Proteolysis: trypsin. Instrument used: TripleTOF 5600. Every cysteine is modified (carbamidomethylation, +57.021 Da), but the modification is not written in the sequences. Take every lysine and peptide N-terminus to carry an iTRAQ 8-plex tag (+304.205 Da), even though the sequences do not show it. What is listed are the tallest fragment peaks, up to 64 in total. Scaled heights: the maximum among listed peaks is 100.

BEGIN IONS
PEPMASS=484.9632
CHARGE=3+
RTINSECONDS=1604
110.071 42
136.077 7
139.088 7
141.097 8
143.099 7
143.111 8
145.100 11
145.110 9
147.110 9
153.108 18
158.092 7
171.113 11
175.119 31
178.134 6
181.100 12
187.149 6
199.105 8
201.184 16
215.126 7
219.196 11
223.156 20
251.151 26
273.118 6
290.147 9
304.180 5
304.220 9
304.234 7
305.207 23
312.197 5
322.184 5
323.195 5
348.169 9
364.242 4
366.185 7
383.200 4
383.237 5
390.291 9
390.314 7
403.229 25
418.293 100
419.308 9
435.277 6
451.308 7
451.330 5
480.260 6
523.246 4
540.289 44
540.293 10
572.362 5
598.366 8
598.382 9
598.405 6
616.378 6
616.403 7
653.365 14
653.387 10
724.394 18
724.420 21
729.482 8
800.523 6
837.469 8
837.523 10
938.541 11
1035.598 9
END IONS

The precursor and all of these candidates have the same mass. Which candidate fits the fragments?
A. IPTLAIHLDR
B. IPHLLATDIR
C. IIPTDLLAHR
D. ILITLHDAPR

A, i.e. IPTLAIHLDR.

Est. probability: 99%
Peak annotations:
immonium H	110.071
y1-NH3	158.092
internal PT-CO	171.113
y1	175.119
internal PT-H2O	181.100
internal PT	199.105
internal IH-CO	223.156
internal IH	251.151
y2-NH3	273.118
y2	290.147
whole tag	305.207
internal PTL	312.197
internal AIH	322.184
y3	403.229
b1	418.293
internal LAIH	435.277
y4	540.289
b3-H2O	598.382
b3	616.403
y5	653.365
y6	724.420
b4	729.482
b5	800.523
y8	938.541
y9	1035.598